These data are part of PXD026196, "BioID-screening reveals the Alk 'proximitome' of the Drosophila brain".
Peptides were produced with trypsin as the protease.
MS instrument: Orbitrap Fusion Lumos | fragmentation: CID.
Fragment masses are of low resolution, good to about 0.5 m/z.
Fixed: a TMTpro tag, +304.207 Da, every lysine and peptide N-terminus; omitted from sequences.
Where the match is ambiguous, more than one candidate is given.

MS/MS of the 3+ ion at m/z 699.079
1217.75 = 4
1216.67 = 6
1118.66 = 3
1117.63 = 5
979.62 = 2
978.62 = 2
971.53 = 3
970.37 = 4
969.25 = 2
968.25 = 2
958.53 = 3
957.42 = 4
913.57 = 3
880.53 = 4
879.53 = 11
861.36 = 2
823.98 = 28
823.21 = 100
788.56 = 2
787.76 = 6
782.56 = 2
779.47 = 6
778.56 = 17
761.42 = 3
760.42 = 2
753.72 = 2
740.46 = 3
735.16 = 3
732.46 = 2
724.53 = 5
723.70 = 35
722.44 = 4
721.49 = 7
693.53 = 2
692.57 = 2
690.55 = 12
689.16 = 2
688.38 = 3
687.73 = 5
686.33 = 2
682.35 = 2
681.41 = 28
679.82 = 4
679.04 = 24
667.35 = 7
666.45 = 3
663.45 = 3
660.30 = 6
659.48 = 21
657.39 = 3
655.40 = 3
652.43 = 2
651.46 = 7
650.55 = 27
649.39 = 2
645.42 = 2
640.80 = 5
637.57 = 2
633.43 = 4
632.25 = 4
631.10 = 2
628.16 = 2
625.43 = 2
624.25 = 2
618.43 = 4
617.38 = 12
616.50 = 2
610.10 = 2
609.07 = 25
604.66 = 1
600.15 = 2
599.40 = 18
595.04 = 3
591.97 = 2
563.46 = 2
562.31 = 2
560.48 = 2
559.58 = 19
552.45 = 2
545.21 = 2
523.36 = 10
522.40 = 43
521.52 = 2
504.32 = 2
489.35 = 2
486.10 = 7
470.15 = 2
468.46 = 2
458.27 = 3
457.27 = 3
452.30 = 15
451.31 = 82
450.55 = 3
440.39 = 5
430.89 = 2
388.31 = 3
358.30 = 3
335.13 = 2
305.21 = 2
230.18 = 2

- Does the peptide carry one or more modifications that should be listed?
  None to report.

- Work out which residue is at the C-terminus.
  K (lysine).

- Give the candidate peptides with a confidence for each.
  * ALQPQAGFVTGAQAK (0.99)

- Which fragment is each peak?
  451.31 y1, 452.30 y1 isotope, 489.35 b2, 522.40 y2, 523.36 y2 isotope, 559.58 b8(2+), 599.40 b3-H2O, 609.07 b9(2+), 617.38 b3, 633.43 y3-NH3, 650.55 y3 or b10-H2O(2+), 659.48 b10(2+), 679.04 b11-H2O(2+), 721.49 y4, 722.44 y4 isotope, 723.70 b12(2+), 778.56 y5, 779.47 y5 isotope, 823.21 b14(2+), 879.53 y6, 880.53 y6 isotope, 913.57 b6, 978.62 y7, 1117.63 b8, 1118.66 b8 isotope, 1216.67 b9, 1217.75 b9 isotope

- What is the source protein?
  Dynamin associated protein 160, isoform D (Dap160, M9ND00), residues 24 to 38.

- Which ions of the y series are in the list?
  y1, y2, y4, y5, y6 and y7.

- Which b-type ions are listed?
  b2, b3, b6, b8, b9, b10, b12 and b14.

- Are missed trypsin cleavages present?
  Missed cleavages: none.